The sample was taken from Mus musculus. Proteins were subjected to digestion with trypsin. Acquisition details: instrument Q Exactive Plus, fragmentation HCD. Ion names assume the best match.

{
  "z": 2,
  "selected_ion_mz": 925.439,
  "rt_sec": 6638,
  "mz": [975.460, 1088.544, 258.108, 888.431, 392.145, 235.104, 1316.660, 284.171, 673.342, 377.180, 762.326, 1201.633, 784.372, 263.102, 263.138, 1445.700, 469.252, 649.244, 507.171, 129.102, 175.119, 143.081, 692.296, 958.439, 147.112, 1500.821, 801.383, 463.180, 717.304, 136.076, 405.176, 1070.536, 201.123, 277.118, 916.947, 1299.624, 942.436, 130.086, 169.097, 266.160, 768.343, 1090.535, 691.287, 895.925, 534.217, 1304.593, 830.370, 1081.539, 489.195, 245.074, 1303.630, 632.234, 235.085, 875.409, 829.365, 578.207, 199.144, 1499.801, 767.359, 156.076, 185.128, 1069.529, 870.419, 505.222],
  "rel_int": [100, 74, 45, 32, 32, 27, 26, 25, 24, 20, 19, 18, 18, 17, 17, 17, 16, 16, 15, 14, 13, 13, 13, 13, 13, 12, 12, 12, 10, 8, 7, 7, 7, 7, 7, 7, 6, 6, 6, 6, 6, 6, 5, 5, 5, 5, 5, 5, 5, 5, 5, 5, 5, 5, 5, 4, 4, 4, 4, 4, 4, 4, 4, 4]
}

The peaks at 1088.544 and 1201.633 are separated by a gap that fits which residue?
A residue mass of 113.084, that of leucine or isoleucine (L/I), matches the observed gap of 113.089.

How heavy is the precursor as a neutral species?
The neutral mass is 1848.863 Da, from (m/z − 1.00728) × 2.

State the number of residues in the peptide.
Its length is 17 residues.

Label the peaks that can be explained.
129.10 y1-H2O
130.09 y1-NH3
143.08 b2
147.11 y1
201.12 internal-LS
245.07 internal-ED
258.11 b3
263.10 internal-DF
266.16 y2-H2O
277.12 internal-FE
284.17 y2
377.18 a4
392.15 internal-DFE
405.18 b4
463.18 internal-ADFE
469.25 y4
507.17 internal-DFED
534.22 b5
649.24 b6
673.34 y6
762.33 b7
784.37 y7-NH3
870.42 y8-H2O
875.41 b8
888.43 y8
958.44 y9-NH3
975.46 y9
1070.54 y10-H2O
1088.54 y10
1201.63 y11
1299.62 y12-NH3
1316.66 y12
1445.70 y13

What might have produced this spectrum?
AADFEDLLSSQGFNAHK (prob. 0.99)

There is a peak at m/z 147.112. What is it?
Identity of m/z 147.112: y1 - the last residue (K), charge 1+.

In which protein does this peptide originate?
Auxilin (Dnajc6, Q80TZ3), residues 804 to 820.

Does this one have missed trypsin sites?
None.

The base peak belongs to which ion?
The signal at m/z 975.460 corresponds to y9, namely the last 9 residues (SSQGFNAHK), charge 1+.